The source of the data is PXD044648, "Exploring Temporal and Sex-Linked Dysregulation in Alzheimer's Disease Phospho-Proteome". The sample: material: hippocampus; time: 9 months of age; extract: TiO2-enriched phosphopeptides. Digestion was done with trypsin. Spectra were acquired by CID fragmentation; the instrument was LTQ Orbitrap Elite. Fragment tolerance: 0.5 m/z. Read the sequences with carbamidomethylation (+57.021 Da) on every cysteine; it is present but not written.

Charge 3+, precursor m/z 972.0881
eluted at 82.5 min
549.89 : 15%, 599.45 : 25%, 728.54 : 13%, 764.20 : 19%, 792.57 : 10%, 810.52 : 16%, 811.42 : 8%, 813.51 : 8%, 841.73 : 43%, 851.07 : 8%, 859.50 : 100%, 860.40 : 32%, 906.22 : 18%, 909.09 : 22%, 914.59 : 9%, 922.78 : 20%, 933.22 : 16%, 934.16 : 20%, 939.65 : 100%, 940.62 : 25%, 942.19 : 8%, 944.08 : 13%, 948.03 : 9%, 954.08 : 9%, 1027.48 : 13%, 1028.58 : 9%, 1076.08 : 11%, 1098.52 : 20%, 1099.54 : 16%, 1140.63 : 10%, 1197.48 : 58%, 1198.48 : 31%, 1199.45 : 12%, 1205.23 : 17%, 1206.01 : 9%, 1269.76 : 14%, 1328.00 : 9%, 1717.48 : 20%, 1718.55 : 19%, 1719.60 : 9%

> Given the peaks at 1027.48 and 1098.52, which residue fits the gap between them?
The residue matching the gap of 71.04 is alanine (A), residue mass 71.04.

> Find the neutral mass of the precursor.
First m/z − 1.00728, then × 3: 2913.242 Da.

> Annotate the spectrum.
549.89 b10++, 599.45 b11++ or b5+, 764.20 y6+, 810.52 y14-H3PO4++ or y13++, 813.51 b15++, 859.50 y14++, 909.09 y15++, 939.65 prec-H3PO4+++, 1027.48 b9+, 1028.58 b9+ iso1, 1076.08 b19++, 1098.52 b10+, 1099.54 b10+ iso1, 1140.63 b20++, 1197.48 b11+, 1198.48 b11+ iso1, 1205.23 b21++, 1269.76 b22++, 1717.48 y14+, 1718.55 y14+ iso1

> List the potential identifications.
* IRAEEEDLAAVPFLAS[+79.9663]DNEEEEDDK (confidence 0.99)

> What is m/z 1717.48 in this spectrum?
For m/z 1717.48, the assignment is y14+: the last 14 residues (PFLASDNEEEEDDK), charge 1+.

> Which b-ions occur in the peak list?
b9, b10, b11, b15, b19, b20, b21 and b22.